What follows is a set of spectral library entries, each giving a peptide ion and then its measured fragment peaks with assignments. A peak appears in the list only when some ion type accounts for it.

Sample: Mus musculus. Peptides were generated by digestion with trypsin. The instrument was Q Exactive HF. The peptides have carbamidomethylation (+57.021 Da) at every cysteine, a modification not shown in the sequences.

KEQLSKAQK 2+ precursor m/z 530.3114
785.450; 10000 <b7> / 757.456; 7017 <a7> / 129.102; 6719 <y1-H2O> / 543.325; 6528 <y5-H2O> / 656.410; 5933 <y6-H2O>
258.145; 5679 <b2> / 257.161; 3928 <y2-H2O> / 147.113; 3818 <y1> / 130.086; 3000 <y1-NH3> / 1059.614; 2830 <parent>
240.134; 2400 <b2-H2O> / 885.519; 2278 <a8> / 913.501; 2043 <b8> / 369.177; 1702 <b3-NH3> / 386.202; 1161 <b3>
768.425; 1028 <b7-NH3> / 275.171; 1006 <y2> / 802.479; 750 <y7> / 931.522; 689 <y8> / 456.293; 557 <y4-H2O>
Posterior probability: 0.95

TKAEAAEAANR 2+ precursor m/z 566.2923
902.433; 10000 <y9> / 831.390; 4870 <y8> / 702.352; 4700 <y7> / 230.150; 3087 <b2> / 431.234; 2740 <y4>
631.315; 2643 <y6> / 175.119; 1722 <y1> / 301.186; 1683 <b3> / 283.177; 1282 <b3-H2O> / 212.139; 1238 <b2-H2O>
272.125; 953 <y5-NH3(2+)> / 201.087; 926 <int AE> / 343.163; 899 <y7-NH3(2+)> / 560.276; 845 <y5>
Posterior probability: 0.99

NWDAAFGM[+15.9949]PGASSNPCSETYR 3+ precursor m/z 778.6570
226.119; 10000 <int PGA> / 301.129; 9204 <b2> / 120.081; 8407 <imm. F> / 175.119; 7757 <y1> / 273.135; 7243 <a2>
159.092; 6558 <imm. W> / 912.387; 6429 <y7> / 655.307; 5425 <y5> / 136.076; 5235 <imm. Y> / 155.081; 4832 <int PG>
439.230; 4162 <y3> / 284.103; 3867 <b2-NH3> / 815.328; 2987 <y6> / 276.134; 2821 <int AFG> / 1425.622; 2723 <y13>
313.151; 2690 <int PGAS> / 909.369; 2456 <b8> / 568.271; 2385 <y4> / 745.292; 2144 <b7-NH3> / 558.226; 2052 <b5>
416.156; 2030 <b3>
Posterior probability: 0.99